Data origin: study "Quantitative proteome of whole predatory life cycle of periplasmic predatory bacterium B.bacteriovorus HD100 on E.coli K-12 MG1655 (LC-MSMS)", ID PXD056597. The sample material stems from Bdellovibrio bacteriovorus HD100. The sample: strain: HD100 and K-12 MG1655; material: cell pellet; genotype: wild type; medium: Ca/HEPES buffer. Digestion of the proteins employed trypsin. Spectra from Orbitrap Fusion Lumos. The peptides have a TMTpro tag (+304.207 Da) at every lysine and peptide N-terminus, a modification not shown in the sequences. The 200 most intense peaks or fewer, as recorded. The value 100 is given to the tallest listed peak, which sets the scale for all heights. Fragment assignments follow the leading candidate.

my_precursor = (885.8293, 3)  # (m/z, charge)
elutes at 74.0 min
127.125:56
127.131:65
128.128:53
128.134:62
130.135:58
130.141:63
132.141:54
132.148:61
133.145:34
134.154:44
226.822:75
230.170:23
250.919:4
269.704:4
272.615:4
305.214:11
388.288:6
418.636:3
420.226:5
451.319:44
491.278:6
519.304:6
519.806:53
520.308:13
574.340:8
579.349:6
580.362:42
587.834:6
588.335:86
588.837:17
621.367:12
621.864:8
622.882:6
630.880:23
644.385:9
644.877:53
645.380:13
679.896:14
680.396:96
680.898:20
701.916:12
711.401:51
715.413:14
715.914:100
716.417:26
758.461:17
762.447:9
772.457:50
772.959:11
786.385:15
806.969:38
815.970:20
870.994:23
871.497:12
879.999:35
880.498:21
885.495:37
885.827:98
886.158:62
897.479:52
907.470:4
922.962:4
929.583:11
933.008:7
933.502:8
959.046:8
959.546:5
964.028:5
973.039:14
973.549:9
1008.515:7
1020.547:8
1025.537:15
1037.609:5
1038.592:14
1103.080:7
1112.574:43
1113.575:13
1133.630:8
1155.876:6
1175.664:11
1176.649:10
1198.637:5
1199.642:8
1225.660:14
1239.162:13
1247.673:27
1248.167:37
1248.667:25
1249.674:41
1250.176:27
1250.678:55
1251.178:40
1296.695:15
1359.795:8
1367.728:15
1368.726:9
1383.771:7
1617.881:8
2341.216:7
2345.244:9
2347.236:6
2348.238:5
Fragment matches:
451.319  y1 +K
580.362  y2 +E
711.401  y3 +M
897.479  y4 +W
1025.537  y5 +Q
1112.574  y6 +S
1225.660  y7 +L
1296.695  y8 +A
1367.728  y9 +A
1617.881  y11 +HL
491.278  b2 +GE
519.806  b4++ +KD
1175.664  b5 +H
588.335  b5++
644.877  b6++ +L
1359.795  b7 +A
680.396  b7++
715.914  b8++ +A
772.457  b9++ +L
815.970  b10++ +S
879.999  b11++ +Q
973.039  b12++ +W
1103.080  b14++ +ME
1008.515  y5-NH3
806.969  b10-H2O++
870.994  b11-H2O++
964.028  b12-H2O++
885.827  parent+++
305.214  tag ion
127.125  reporter
127.131  reporter
128.128  reporter
128.134  reporter
130.135  reporter
130.141  reporter
132.141  reporter
132.148  reporter
133.145  reporter
134.154  reporter
520.308  b4++ isotope
588.837  b5++ isotope
645.380  b6++ isotope
680.898  b7++ isotope
716.417  b8++ isotope
772.959  b9++ isotope
871.497  b11-H2O++ isotope
880.498  b11++ isotope
886.158  parent+++ isotope
1113.575  y6 isotope
1368.726  y9 isotope
Candidate: GEKDHLAALSQWMEK (almost certain, 99%)
Chemical formula: C100[13C]21H194N24[15N]6O33S; Explained intensity: 71%; Backbone bonds with an ion: 12 of 14; Protein: Asparaginase (Bd2485, Q6MKB9); Position in protein: 112-126; Order not fixed by the main ion series: G1-E2, K3-D4